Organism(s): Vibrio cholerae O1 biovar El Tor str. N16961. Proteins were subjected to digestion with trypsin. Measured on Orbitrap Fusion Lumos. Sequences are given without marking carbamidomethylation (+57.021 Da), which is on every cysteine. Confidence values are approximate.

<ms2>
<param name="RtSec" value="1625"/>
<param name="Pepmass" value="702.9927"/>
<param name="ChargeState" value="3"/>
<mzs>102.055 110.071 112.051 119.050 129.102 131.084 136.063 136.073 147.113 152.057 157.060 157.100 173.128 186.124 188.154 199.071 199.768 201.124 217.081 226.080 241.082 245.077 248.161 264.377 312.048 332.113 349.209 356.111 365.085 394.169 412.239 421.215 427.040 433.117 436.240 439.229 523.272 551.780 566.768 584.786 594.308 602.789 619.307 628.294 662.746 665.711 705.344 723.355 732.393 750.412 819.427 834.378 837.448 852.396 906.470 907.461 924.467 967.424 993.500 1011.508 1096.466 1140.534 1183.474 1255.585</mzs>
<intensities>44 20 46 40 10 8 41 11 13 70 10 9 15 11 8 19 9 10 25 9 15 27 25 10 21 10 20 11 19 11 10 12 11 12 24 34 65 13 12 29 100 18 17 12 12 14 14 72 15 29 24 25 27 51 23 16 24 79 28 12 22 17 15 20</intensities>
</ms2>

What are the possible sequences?
- LSTHPTLSSSEDEEASSTTK: 99%

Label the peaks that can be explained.
594.308 -> y6, 967.424 -> y9, 723.355 -> y7, 523.272 -> y5, 852.396 -> y8, 102.055 -> imm. E, 439.229 -> b4, 750.412 -> b7, 993.500 -> b10-H2O, 245.077 -> int(ED), 837.448 -> b8, 834.378 -> y8-H2O, 217.081 -> int(SE), 248.161 -> y2, 436.240 -> y4, 924.467 -> b9, 819.427 -> b8-H2O, 906.470 -> b9-H2O, 1096.466 -> y10, 110.071 -> imm. H, 349.209 -> y3, 1255.585 -> b12, 199.071 -> int(SE-H2O), 732.393 -> b7-H2O, 173.128 -> a2, 705.344 -> y7-H2O, 147.113 -> y1, 421.215 -> b4-H2O, 628.294 -> b12++, 1011.508 -> b10, 129.102 -> y1-H2O, 201.124 -> b2

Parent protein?
RNA-binding protein (VC_0159, Q9KVI6), residues 45 to 64.

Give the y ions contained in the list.
y1, y2, y3, y4, y5, y6, y7, y8, y9 and y10.

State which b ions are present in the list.
b2, b4, b7, b8, b9, b10 and b12.